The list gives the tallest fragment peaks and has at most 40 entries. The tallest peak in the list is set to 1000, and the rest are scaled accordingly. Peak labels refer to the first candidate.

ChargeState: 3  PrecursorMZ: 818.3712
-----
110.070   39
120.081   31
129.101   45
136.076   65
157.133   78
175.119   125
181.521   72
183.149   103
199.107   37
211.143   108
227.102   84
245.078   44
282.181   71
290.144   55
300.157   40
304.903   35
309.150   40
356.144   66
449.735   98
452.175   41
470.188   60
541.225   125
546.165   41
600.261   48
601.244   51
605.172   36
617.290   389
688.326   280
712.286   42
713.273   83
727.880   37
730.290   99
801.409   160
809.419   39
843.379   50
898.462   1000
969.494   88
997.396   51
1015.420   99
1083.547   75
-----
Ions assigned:
- 175.119: y1
- 290.144: y2
- 617.290: y5
- 309.150: y5++
- 688.326: y6
- 801.409: y7
- 898.462: y8
- 449.735: y8++
- 969.494: y9
- 1083.547: y10
- 300.157: b3
- 601.244: b6
- 730.290: b7
- 843.379: b8
- 1015.420: b10
- 600.261: y5-NH3
- 712.286: b7-H2O
- 997.396: b10-H2O
- 157.133: a2
- 183.149: int. PL-CO
- 199.107: int. PT
- 211.143: int. PL
- 227.102: int. PE
- 245.078: int. ED
- 282.181: int. APL
- 356.144: int. PEE
- 470.188: int. PEEN
- 541.225: int. PEENA
Call: ALDGEDELGDPEENAPLAPTEDR (firm)
PTMs: none | Cleavages seen: 13 of 22 | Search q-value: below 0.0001 | Source protein: Zinc finger, C3HC4 type (RING finger) domain-containing protein (TGME49_223880, S8F0B3) | Location: 2565-2587 | Species: Toxoplasma gondii

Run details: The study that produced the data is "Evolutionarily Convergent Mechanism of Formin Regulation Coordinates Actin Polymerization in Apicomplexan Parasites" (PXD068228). The analysed material came from Toxoplasma gondii ME49. Recorded for this sample: strain: ME49; extract: in-gel tryptic digest. Cleavage enzyme: trypsin. The instrument was Orbitrap Eclipse.